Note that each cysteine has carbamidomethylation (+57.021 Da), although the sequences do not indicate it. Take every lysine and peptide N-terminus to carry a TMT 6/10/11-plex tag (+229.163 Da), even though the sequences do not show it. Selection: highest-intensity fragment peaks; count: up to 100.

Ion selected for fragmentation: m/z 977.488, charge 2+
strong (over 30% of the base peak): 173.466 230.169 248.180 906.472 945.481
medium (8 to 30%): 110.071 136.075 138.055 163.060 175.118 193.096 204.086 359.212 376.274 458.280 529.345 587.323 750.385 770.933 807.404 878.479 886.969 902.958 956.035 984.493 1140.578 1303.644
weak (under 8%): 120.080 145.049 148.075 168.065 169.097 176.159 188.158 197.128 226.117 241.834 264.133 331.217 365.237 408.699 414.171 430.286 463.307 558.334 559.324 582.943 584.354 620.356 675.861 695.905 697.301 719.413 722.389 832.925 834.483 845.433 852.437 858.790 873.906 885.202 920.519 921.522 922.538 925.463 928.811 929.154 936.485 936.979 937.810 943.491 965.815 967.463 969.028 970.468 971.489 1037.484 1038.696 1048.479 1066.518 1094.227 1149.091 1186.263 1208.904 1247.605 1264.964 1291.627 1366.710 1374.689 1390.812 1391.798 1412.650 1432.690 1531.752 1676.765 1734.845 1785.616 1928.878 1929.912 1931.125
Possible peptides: {"EVEYGVPM[Oxidation]CDLQLR": 0.90}
Mods: oxidation on M8 | Chemical formula: C81[13C]4H137N20[15N]O27S2 | Theoretical neutral mass: 1952.9539 Da | Intensity explained: 43% | Bond coverage: 8 of 13 | From protein: Small ribosomal subunit protein uS10m (CTHT_0022500, G0S4E2) | Taxon: Chaetomium thermophilum | Order taken from the database: P7-D10, L11-L13
Fragment assignments:
136.075  imm Y
175.118  y1
230.169  whole tag
331.217  a1
359.212  b1
430.286  a2
458.280  b2
529.345  y4
559.324  a3
587.323  b3
722.389  a4
750.385  b4
807.404  b5
878.479  a6
906.472  b6
945.481  prec-CH4SO++
984.493  y8-CH4SO
1048.479  y8
1140.578  y10-CH4SO
1303.644  y11-CH4SO
1432.690  y12-CH4SO
1531.752  y13-CH4SO

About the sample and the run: The specimen is from Thermochaetoides thermophila. Sample conditions: strain: CGMCC 3.17990; material: mycelium; medium: CCM medium; time: 3 days growth; temperature: 30, 50 and 55 °C mixed in one TMT set; fraction: 10. The sample was digested using trypsin. Tandem mass spectra were obtained on Q Exactive Plus by means of HCD fragmentation.